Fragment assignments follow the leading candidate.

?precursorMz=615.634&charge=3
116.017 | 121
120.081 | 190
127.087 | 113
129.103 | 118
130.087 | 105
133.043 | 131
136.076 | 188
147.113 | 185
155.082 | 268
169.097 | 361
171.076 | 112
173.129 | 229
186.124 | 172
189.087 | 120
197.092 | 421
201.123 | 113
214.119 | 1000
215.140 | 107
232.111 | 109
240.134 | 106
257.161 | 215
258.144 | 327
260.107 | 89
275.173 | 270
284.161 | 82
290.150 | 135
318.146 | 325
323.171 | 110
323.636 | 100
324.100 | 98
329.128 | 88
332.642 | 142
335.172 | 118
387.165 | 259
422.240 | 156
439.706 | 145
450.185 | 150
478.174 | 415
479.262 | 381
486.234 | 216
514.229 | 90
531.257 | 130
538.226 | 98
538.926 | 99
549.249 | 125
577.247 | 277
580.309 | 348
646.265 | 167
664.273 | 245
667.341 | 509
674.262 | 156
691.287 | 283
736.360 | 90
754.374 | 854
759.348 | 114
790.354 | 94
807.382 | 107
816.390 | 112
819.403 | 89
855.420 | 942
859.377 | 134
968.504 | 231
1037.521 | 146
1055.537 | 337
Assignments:
m/z 120.081: F immonium
m/z 127.087: int(PG-CO)
m/z 129.103: y1-H2O
m/z 130.087: y1-NH3
m/z 133.043: C(cam) immonium
m/z 136.076: Y immonium
m/z 147.113: y1
m/z 155.082: int(PG)
m/z 171.076: int(TS-H2O)
m/z 173.129: int(SL-CO)
m/z 186.124: a2
m/z 189.087: int(TS)
m/z 197.092: b2-NH3
m/z 201.123: int(SL)
m/z 214.119: b2
m/z 215.140: int(LT)
m/z 232.111: int(C(+57.02)V-CO)
m/z 240.134: y4(2+)
m/z 257.161: y2-H2O
m/z 258.144: y2-NH3
m/z 260.107: int(C(+57.02)V)
m/z 275.173: y2
m/z 318.146: int(PGY)
m/z 324.100: int(YC(+57.02))
m/z 422.240: y3
m/z 478.174: int(PGYC(+57.02))
m/z 479.262: y4
m/z 514.229: b5-NH3
m/z 531.257: b5
m/z 577.247: int(PGYC(+57.02)V)
m/z 580.309: y5
m/z 664.273: int(PGYC(+57.02)VS)
m/z 667.341: y6
m/z 674.262: b6-NH3
m/z 691.287: b6
m/z 736.360: y7-H2O
m/z 754.374: y7
m/z 759.348: y14-NH3(2+)
m/z 790.354: b7
m/z 807.382: y15-H2O(2+)
m/z 816.390: y15(2+)
m/z 855.420: y8
m/z 859.377: b8-H2O
m/z 968.504: y9
m/z 1037.521: y10-H2O
m/z 1055.537: y10
Interpretation: VNPGYC(+57.02)VSLTSSTGFQK
Estimated confidence: near certain
Lower-ranked matches: nothing close
Modifications: carbamidomethylation on C6 | Calculated mass: 1843.8774 Da | Bonds covered: 13 of 16 | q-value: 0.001 | Protein match: Lithostathine-1-alpha (REG1A, P05451) | Neutral mass: 1843.880 Da | Order taken from the database: V1-N2, P3-Y5

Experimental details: Species listed for the study: Homo sapiens and Mus musculus. The sample: material: pancreatic islets. Protein digestion was performed with trypsin. Instrument: Q Exactive (fragmentation by HCD).